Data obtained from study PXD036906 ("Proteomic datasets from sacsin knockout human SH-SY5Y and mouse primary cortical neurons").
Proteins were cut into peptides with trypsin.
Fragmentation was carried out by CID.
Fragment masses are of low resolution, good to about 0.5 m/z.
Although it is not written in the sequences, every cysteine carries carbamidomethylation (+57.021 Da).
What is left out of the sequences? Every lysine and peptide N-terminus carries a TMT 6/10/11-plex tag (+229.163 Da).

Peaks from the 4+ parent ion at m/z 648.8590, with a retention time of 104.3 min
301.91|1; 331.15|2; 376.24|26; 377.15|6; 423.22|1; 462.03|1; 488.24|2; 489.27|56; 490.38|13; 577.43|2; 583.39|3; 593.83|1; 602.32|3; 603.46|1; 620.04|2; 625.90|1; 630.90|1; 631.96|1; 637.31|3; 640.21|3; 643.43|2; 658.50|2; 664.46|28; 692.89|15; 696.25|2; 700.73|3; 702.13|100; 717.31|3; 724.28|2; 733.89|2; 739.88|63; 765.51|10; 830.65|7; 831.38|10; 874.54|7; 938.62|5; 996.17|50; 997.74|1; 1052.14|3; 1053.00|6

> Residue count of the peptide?
Its length is 18 residues.

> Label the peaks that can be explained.
| m/z | ion |
|---|---|
| 376.24 | y1 |
| 489.27 | y2 |
| 602.32 | y3 |
| 717.31 | y4 |
| 700.73 | b10++ |
| 765.51 | b11++ |
| 831.38 | b12++ |
| 874.54 | b13++ |
| 938.62 | b14++ |
| 996.17 | b15++ |
| 377.15 | y1 iso1 |
| 490.38 | y2 iso1 |
| 603.46 | y3 iso1 |

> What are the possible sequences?
1) SLQLLMDRVDEMSQDIIK - 0.99

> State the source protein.
Eukaryotic translation initiation factor 3 subunit H (Eif3h, Q91WK2), residues 242 to 259.